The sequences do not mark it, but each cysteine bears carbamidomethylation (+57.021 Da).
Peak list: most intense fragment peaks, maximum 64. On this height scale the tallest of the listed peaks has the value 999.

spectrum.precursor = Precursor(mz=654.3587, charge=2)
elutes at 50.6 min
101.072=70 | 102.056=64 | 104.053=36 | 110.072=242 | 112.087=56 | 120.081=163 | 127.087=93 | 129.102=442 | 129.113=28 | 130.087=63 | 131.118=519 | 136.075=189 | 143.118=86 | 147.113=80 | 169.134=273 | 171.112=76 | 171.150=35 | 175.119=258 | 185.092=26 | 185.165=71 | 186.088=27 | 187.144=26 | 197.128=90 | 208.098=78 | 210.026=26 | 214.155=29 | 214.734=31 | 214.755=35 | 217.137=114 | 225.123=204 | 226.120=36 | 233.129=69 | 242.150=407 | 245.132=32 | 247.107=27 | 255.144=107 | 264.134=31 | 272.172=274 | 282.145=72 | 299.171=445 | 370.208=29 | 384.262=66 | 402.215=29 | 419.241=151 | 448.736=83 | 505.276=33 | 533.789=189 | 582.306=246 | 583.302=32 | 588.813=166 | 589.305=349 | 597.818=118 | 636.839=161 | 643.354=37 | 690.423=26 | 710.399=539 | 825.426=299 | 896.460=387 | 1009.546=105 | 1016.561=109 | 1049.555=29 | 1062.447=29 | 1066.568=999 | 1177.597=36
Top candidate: LQGLADKYFPR (very high)
PTMs: none
Elemental formula: C61H94N16O16
Monoisotopic mass: 1306.7034 Da
Explained intensity: 67%
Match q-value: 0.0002
Measured neutral mass: 1306.703 Da
Order taken from the database: none
Fragment assignments: Imm-Q = 101.072 | Imm-R-NH3 = 112.087 | Imm-F = 120.081 | Imm-R = 129.113 | Imm-Y = 136.075 | int. GL-CO = 143.118 | int. GL = 171.112 | y_1 = 175.119 | int. QG = 186.088 | a_2 = 214.155 | b_2-NH3 = 225.123 | b_2 = 242.150 | y_2-NH3 = 255.144 | y_2 = 272.172 | b_3-NH3 = 282.145 | b_3 = 299.171 | int. QGLA = 370.208 | y_3-NH3 = 402.215 | y_3 = 419.241 | y_7 2+ = 448.736 | y_8 2+ = 505.276 | y_9 2+ = 533.789 | y_4 = 582.306 | y_10-H2O 2+ = 588.813 | y_10-NH3 2+ = 589.305 | y_10 2+ = 597.818 | y_5 = 710.399 | y_6 = 825.426 | y_7 = 896.460 | y_8 = 1009.546 | y_9 = 1066.568 | y_10-NH3 = 1177.597

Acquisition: The sample material stems from Dreissena polymorpha. The protease used was trypsin. Acquisition was done on Q Exactive HF.